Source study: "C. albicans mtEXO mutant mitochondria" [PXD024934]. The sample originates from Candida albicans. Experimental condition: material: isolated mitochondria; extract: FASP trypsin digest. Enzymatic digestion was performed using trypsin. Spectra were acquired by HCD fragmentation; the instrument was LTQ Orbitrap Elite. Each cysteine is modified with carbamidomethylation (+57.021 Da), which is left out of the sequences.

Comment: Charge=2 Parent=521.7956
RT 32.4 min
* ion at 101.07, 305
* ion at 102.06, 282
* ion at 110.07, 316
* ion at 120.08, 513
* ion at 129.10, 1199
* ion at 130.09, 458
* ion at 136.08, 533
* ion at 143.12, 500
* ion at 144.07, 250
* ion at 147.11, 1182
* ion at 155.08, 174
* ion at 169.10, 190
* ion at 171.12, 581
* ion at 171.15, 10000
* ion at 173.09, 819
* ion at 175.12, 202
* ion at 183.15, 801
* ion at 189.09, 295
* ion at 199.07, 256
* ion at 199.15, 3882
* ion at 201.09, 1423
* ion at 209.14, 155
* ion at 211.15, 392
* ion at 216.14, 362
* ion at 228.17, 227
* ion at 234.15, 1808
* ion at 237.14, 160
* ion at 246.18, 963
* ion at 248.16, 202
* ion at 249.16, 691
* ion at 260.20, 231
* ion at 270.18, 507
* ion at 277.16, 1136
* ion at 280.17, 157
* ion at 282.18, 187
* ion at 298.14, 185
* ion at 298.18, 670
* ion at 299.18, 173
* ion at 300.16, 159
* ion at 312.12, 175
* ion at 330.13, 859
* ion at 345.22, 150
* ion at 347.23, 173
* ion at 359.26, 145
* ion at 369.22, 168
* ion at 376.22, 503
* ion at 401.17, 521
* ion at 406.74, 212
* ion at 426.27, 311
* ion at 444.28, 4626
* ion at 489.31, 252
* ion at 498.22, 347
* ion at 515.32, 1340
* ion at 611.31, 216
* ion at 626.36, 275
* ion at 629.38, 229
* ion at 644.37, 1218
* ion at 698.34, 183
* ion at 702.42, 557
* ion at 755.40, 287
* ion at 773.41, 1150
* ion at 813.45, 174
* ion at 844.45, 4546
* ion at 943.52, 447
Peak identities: {"147.11": "y1 +K", "234.15": "y2 +S", "347.23": "y3 +I", "444.28": "y4 +P", "515.32": "y5 +A", "644.37": "y6 +E", "773.41": "y7 +E", "844.45": "y8 +A", "943.52": "y9 +V", "199.15": "b2 +VV", "270.18": "b3 +A", "129.10": "y1-H2O", "130.09": "y1-NH3", "216.14": "y2-H2O", "426.27": "y4-H2O", "249.16": "y5-H2O++", "626.36": "y6-H2O", "755.40": "y7-H2O", "171.15": "a2", "143.12": "internal-VA-CO", "169.10": "internal-AP", "171.12": "internal-VA", "173.09": "internal-AE-CO", "183.15": "internal-PI-CO", "201.09": "internal-AE", "211.15": "internal-PI", "280.17": "internal-PIS-H2O", "282.18": "internal-API", "298.14": "internal-EAP", "298.18": "internal-PIS", "300.16": "internal-VAE", "312.12": "internal-AEE-H2O", "330.13": "internal-AEE", "369.22": "internal-APIS", "401.17": "internal-AEEA", "102.06": "imm. E"}
Sequences that fit:
1. VVAEEAPISK: almost certain, 99%
Monoisotopic mass: 1041.5706 Da
Mass error: +5.8 ppm
Backbone bonds with an ion: 9 of 9
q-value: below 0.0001
Measured neutral mass: 1041.577 Da
Residues whose order the peaks leave open: none